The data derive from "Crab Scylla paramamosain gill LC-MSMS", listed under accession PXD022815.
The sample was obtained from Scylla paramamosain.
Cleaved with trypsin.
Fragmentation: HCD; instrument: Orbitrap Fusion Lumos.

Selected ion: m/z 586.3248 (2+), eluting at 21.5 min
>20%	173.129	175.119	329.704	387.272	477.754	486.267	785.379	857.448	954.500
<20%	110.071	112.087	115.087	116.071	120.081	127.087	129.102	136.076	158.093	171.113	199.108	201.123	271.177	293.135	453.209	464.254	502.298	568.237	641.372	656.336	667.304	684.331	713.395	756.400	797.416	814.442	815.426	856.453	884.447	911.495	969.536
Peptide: SLPTDRDVIR
ID confidence: 0.99
Competing matches: n/a
Mods: none
Chemical formula: C49H86N16O17
Backbone bonds with an ion: 6 of 9
Observed mass: 1170.635 Da
Peak identities: 175.12 is y1 +R; 387.27 is y3 +VI; 502.30 is y4 +D; 329.70 is y5^2 +R; 486.27 is y8^2 +PTD; 201.12 is b2 +SL; 785.38 is b7; 884.45 is b8 +V; 158.09 is y1-17; 271.18 is y2-17; 641.37 is y5-17; 756.40 is y6-17; 857.45 is y7-17; 954.50 is y8-17; 477.75 is y8-17^2; 173.13 is a2; 856.45 is a8; 171.11 is PT-28 internal; 199.11 is PT internal; 684.33 is PTDRDV internal; 112.09 is R-17 immonium